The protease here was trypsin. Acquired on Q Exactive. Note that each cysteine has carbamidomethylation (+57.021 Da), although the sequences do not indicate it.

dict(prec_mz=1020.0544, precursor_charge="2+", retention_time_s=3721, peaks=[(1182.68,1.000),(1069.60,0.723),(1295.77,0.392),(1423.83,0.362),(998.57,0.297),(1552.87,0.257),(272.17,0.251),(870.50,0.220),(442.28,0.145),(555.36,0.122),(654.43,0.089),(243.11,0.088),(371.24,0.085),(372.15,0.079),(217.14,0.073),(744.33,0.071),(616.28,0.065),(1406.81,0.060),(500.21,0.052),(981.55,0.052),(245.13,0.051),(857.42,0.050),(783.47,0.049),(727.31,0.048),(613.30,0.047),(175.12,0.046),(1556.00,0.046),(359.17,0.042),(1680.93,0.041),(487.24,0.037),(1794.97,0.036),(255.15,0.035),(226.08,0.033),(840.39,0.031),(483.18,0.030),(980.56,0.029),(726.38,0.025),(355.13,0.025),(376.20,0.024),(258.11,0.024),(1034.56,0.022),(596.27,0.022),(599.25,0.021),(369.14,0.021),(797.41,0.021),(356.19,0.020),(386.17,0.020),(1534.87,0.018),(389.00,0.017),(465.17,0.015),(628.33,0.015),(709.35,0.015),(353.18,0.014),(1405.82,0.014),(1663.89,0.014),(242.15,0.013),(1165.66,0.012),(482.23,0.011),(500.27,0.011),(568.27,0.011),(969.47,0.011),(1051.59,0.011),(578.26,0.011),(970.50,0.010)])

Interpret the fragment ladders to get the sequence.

A precursor at m/z 1020.0544 with charge 2+ means a neutral mass of 2038.094 Da.

y fragments, read from the C-terminus, starting with one water and one proton (19.018):
y1 175.12: +156.10 = R
y2 272.17: +97.05 = P
y3 371.24: +99.07 = V
y4 442.28: +71.04 = A
y5 555.36: +113.08 = L/I
y6 654.43: +99.07 = V
y7 783.47: +129.04 = E
y8 870.50: +87.03 = S
y9 998.57: +128.07 = Q
y10 1069.60: +71.03 = A
y11 1182.68: +113.08 = L/I
y12 1295.77: +113.09 = L/I
y13 1423.83: +128.06 = Q
y14 1552.87: +129.04 = E
y15 1680.93: +128.06 = Q
y16 1794.97: +114.04 = N
End of the y ladder to MH+: 244.13 = possibly F + P, or L/I + M

b series | from N-terminus | start H+ (1.007):
b2 245.13: +244.12 = possibly F + P, or L/I + M
b3 359.17: +114.04 = N
b4 487.24: +128.07 = Q
b5 616.28: +129.04 = E
b6 744.33: +128.05 = Q
b7 857.42: +113.09 = L/I
b8 970.50: +113.08 = L/I

What the steps support is [gap 244.12]NQEQLLAQSEVLAVPR; they leave the rest open. Each L may be isoleucine.

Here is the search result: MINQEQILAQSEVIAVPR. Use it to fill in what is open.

MI weighs 244.125, for the gap of 244.12.
Whole peptide: calculated 2038.088 Da, measured 2038.094.

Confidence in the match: 0.99
Fragment annotation: {"y1+": 175.12, "y2+": 272.17, "y3+": 371.24, "y4+": 442.28, "y5+": 555.36, "y6+": 654.43, "y7+": 783.47, "y8+": 870.50, "y9+": 998.57, "y10+": 1069.60, "y11+": 1182.68, "y12+": 1295.77, "y13+": 1423.83, "y14+": 1552.87, "y15+": 1680.93, "y16+": 1794.97, "b2+": 245.13, "b3+": 359.17, "b4+": 487.24, "b5+": 616.28, "b6+": 744.33, "b7+": 857.42, "b8+": 970.50, "y2-NH3+": 255.15, "y9-H2O+": 980.56, "y10-H2O+": 1051.59, "y11-NH3+": 1165.66, "y13-H2O+": 1405.82, "y13-NH3+": 1406.81, "y14-H2O+": 1534.87, "y15-NH3+": 1663.89, "b5-NH3+": 599.25, "b6-NH3+": 727.31, "b7-NH3+": 840.39, "a2+": 217.14, "internal QI": 242.15, "internal NQ": 243.11, "internal QE": 258.11, "internal INQ": 356.19, "internal NQE": 372.15, "internal QEQ": 386.17, "internal NQEQ": 500.21}